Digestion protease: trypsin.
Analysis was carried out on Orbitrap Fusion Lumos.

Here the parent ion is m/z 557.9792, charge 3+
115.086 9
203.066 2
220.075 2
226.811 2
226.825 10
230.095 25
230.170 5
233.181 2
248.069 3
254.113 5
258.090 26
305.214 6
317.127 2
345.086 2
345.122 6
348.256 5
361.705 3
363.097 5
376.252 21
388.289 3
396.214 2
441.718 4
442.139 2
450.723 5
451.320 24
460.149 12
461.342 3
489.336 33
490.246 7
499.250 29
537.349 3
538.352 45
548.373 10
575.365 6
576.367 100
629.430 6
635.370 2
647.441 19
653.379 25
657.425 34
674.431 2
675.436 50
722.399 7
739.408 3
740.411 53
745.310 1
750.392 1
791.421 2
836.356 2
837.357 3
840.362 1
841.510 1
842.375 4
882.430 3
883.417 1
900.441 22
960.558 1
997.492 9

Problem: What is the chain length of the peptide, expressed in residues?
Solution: Its length is 10 residues.

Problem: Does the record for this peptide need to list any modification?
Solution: Yes, specifically a TMTpro tag on the N-terminus, carbamidomethylation on C6 and a TMTpro tag on K10.

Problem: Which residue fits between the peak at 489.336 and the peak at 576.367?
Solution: The interval measures 87.031 and matches serine (S), residue mass 87.032.

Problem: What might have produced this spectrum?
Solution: [+304.2071]-ALSVPC[+57.0215]SDSK[+304.2071] - 99%

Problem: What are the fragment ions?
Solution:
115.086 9 unknown
203.066 2 internal SD
220.075 2 internal C[+57.0215]S-CO
226.811 2 unknown
226.825 10 unknown
230.095 25 internal PC[+57.0215]-CO
230.170 5 unknown
233.181 2 unknown
248.069 3 internal C[+57.0215]S
254.113 5 unknown
258.090 26 internal PC[+57.0215]
305.214 6 whole tag
317.127 2 unknown
345.086 2 internal C[+57.0215]SD-H2O
345.122 6 internal PC[+57.0215]S
348.256 5 a1+
361.705 3 y4-H2O++
363.097 5 internal C[+57.0215]SD
376.252 21 b1+
388.289 3 unknown
396.214 2 unknown
441.718 4 y5-H2O++
442.139 2 unknown
450.723 5 y5++
451.320 24 y1+
460.149 12 internal PC[+57.0215]SD
461.342 3 a2+
489.336 33 b2+
490.246 7 y6-H2O++
499.250 29 y6++
537.349 3 unknown
538.352 45 y2+
548.373 10 a3+
575.365 6 unknown
576.367 100 b3+
629.430 6 unknown
635.370 2 y3-H2O+
647.441 19 a4+
653.379 25 y3+
657.425 34 b4-H2O+
674.431 2 unknown
675.436 50 b4+
722.399 7 y4-H2O+
739.408 3 unknown
740.411 53 y4+
745.310 1 unknown
750.392 1 unknown
791.421 2 unknown
836.356 2 unknown
837.357 3 unknown
840.362 1 unknown
841.510 1 unknown
842.375 4 unknown
882.430 3 y5-H2O+
883.417 1 y5-NH3+
900.441 22 y5+
960.558 1 unknown
997.492 9 y6+

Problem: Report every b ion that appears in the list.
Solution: b1, b2, b3 and b4.